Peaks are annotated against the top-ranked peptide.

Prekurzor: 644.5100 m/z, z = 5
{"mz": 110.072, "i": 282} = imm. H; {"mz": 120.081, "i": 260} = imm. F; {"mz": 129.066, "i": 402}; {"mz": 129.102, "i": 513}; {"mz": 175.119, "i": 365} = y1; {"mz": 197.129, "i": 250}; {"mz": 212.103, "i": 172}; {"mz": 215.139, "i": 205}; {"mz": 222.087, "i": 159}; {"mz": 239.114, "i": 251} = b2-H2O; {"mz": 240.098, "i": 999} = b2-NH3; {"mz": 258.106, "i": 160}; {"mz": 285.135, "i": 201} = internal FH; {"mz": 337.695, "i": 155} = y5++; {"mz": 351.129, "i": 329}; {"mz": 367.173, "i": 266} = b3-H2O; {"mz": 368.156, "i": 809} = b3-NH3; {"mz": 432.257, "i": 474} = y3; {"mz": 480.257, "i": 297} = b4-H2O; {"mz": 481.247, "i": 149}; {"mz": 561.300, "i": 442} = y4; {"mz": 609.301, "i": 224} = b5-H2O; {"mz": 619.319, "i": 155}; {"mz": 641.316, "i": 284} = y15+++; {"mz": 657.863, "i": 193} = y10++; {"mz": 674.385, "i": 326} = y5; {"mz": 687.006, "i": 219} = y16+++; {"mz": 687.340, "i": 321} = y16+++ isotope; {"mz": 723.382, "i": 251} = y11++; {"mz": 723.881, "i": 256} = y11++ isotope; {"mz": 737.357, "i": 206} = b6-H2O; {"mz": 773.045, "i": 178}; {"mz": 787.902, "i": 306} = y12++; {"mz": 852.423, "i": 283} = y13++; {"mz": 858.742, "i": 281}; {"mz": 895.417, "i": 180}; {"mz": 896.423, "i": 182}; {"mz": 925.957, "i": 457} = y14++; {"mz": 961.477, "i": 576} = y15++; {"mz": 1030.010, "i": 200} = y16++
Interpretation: QQQLEQEQ[Deamidated]FHAFEEMIRNQELEKER
Certainty: low, 60%
Next best: QQQLEQ[Deamidated]EQFHAFEEMIRNQELEKER (very low, 20%); QQQLEQEQFHAFEEMIRNQELEKER selected as M+1 (very low, 15%)
Source protein: STAM-binding protein (STAMBP, O95630)

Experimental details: Sample source (organism): Homo sapiens. The proteins underwent trypsin digestion. The peptide ions were fragmented by HCD.